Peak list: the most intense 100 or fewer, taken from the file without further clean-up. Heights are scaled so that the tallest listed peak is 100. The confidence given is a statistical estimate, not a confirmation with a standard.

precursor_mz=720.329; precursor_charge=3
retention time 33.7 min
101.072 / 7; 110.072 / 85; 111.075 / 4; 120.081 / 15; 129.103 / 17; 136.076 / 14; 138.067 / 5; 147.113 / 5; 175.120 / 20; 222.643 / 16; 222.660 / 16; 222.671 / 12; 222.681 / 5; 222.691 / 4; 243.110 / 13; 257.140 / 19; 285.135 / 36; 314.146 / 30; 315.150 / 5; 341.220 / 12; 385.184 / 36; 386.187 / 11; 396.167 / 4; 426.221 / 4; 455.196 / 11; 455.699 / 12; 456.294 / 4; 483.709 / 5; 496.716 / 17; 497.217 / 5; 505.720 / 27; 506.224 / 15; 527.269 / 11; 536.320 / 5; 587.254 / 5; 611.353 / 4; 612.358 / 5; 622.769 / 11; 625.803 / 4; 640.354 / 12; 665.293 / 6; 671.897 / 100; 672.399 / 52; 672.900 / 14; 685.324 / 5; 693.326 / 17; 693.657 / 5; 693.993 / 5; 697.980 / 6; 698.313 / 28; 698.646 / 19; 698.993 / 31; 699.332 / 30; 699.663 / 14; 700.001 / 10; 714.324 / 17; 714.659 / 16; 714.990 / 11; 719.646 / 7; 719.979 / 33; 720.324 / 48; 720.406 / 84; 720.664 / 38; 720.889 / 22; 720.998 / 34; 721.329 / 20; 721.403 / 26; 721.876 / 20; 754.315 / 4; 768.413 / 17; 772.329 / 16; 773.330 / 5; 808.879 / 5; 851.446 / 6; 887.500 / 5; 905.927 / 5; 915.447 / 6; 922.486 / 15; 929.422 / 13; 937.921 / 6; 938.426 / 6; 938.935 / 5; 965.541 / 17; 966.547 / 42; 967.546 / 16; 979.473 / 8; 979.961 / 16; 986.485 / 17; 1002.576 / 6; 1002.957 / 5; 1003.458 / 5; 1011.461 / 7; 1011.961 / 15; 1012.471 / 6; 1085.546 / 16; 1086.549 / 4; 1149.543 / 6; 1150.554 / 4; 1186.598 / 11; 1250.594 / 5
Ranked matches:
1. HFEETQHTYAM[Oxidation]QLTNHR, probability 99%
Modified residues: oxidation on M11; Molecular formula: C92H135N29O30S; Cleavages seen: 13 of 16; From protein: BRCA1-associated protein (BRAP, Q7Z569)
Annotated peaks:
175.120: y1
426.221: y3
527.269: y4
640.354: y5
768.413: y6
915.447: y7
986.485: y8
1149.543: y9
1250.594: y10
625.803: y10++
808.879: y13++
937.921: y15++
1011.461: y16++
285.135: b2
772.329: b6
455.196: b7++
505.720: b8++
587.254: b9++
622.769: b10++
851.446: y7-CH4SO
922.486: y8-CH4SO
1085.546: y9-CH4SO
1186.598: y10-CH4SO
685.324: y11-H2O++
905.927: y15-CH4SO++
929.422: y15-NH3++
1002.957: y16-NH3++
396.167: b3-H2O
754.315: b6-H2O
496.716: b8-H2O++
257.140: a2
698.993: p-CH4SO+++
714.324: p-H2O+++
101.072: Q immonium
110.072: H immonium
120.081: F immonium
136.076: Y immonium
111.075: H immonium isotope
455.699: b7++ isotope
497.217: b8-H2O++ isotope
506.224: b8++ isotope
699.332: p-CH4SO+++ isotope
699.663: p-CH4SO+++ 2nd isotope
700.001: p-CH4SO+++ 3rd isotope
714.659: p-H2O+++ isotope
714.990: p-H2O+++ 2nd isotope
773.330: b6 isotope
938.426: y15++ isotope
938.935: y15++ 2nd isotope
1003.458: y16-NH3++ isotope
1011.961: y16++ isotope
1012.471: y16++ 2nd isotope
1086.549: y9-CH4SO isotope
1150.554: y9 isotope

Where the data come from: The sample was prepared from Homo sapiens. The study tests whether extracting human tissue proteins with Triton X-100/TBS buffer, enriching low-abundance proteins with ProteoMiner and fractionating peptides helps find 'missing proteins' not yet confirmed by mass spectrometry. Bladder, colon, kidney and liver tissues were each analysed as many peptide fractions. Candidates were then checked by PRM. Experimental condition: material: bladder tissue; method: LC-MS/MS, Q Exactive HF. The protease used was trypsin. Frag. method: HCD.